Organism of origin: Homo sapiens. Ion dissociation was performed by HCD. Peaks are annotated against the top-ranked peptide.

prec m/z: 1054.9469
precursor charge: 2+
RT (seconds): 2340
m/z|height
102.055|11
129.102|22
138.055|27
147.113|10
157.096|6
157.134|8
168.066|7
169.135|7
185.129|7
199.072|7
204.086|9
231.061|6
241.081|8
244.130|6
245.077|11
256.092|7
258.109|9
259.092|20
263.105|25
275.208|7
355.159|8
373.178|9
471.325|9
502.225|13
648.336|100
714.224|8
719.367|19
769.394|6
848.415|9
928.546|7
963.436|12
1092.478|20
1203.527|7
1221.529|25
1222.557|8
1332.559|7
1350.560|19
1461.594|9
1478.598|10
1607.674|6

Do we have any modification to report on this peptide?
No, none to report.

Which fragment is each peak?
648.336 (y(5)), 1221.529 (y(10)), 129.102 (a(2)), 1092.478 (y(9)), 259.092 (internal-EE), 1350.560 (y(11)), 719.367 (y(6)), 963.436 (y(8)), 245.077 (internal-ED), 102.055 (imm E), 147.113 (y(1)), 258.109 (internal-EQ), 373.178 (b(4)), 1461.594 (y(12)-NH3), 848.415 (y(7)), 241.081 (internal-EE-H2O), 355.159 (b(4)-H2O), 1203.527 (y(10)-H2O), 1332.559 (y(11)-H2O), 1607.674 (y(13)), 244.130 (b(3)), 157.096 (b(2))

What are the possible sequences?
VGSEEEQEEEDEAPFQEK
Assignment confidence: 0.99
Not ruled out: none

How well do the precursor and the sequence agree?
The expected m/z is 1054.9426, making the error +4.1 ppm.

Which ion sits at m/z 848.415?
m/z 848.415 represents y(7), namely the last 7 residues (EAPFQEK), charge 1+.

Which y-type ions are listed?
y1, y5, y6, y7, y8, y9, y10, y11 and y13.

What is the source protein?
Nuclear ubiquitous casein and cyclin-dependent kinase substrate 1 (NUCKS1, Q9H1E3), residues 111 to 128.